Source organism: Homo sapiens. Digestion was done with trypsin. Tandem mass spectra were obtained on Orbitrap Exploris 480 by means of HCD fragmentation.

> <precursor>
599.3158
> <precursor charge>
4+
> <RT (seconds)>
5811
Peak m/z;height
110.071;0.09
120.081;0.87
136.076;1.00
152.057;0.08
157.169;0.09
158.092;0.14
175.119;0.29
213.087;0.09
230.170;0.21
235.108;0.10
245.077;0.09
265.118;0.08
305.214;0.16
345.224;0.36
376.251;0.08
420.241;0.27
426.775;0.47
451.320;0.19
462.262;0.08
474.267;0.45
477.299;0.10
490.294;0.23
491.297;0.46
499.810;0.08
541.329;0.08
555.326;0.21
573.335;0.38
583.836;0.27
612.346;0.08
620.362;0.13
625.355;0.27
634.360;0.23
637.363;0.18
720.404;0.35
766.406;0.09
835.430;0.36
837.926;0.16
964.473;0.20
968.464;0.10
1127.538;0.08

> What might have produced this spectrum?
{"(+304.21)-N(+0.98)K(+304.21)EQGTYEDFVEGLR": 0.99}

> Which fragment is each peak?
Imm-F = 120.08 | Imm-Y = 136.08 | y1-17 = 158.09 | y1 = 175.12 | internal ED = 245.08 | internal TY = 265.12 | intact tag = 305.21 | y3 = 345.22 | b1 = 420.24 | b2^2+ = 426.78 | y4 = 474.27 | b3^2+ = 491.30 | b4^2+ = 555.33 | y5 = 573.34 | b5^2+ = 583.84 | b6-18^2+ = 625.36 | b6^2+ = 634.36 | y6 = 720.40 | y7 = 835.43 | b9^2+ = 837.93 | y8 = 964.47 | y9 = 1127.54

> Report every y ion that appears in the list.
y1, y3, y4, y5, y6, y7, y8 and y9.

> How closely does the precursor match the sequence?
The theoretical m/z is 599.3163, which gives an error of -0.8 ppm.

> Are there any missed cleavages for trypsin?
1 missed: after K2.